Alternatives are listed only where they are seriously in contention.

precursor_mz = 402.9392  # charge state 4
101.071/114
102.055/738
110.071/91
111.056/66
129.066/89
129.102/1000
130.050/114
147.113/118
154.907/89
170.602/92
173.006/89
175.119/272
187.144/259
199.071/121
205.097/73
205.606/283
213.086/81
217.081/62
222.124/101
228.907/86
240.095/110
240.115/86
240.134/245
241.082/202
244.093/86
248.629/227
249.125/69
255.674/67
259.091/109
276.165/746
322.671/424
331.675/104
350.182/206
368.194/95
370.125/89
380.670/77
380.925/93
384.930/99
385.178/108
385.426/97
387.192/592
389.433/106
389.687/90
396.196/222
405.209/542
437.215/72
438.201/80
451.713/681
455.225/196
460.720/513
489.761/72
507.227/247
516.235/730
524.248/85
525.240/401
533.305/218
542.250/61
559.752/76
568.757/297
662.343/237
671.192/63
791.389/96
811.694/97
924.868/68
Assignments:
175.119 → y1 +R
276.165 → y2 +T
405.209 → y3 +E
533.305 → y4 +K
662.343 → y5 +E
331.675 → y5^2
791.389 → y6 +E
396.196 → y6^2
460.720 → y7^2 +E
525.240 → y8^2 +E
568.757 → y9^2 +S
387.192 → y3-H2O
322.671 → y5-H2O^2
451.713 → y7-H2O^2
516.235 → y8-H2O^2
559.752 → y9-H2O^2
240.134 → b2-H2O
368.194 → b3-H2O
455.225 → b4-H2O
542.250 → b5-H2O
102.055 → a1
199.071 → internal SE-H2O
217.081 → internal SE
241.082 → internal EE-H2O
259.091 → internal EE
101.071 → Imm-Q
Top candidate: EKQSSEEEEKETR
Match confidence: secure
Modifications: none
Theoretical neutral mass: 1607.7275 Da
Intensity explained: 62%
Protein's organism: Homo sapiens
Neutral mass: 1607.728 Da

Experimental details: The sample was obtained from Homo sapiens. Recorded for this sample: strain: HEK293T; medium: DMEM with 10% fetal calf serum and 2 mM glutamine; method: Q Exactive, HCD, label-free. Proteolytic enzyme: trypsin. Acquired with HCD fragmentation.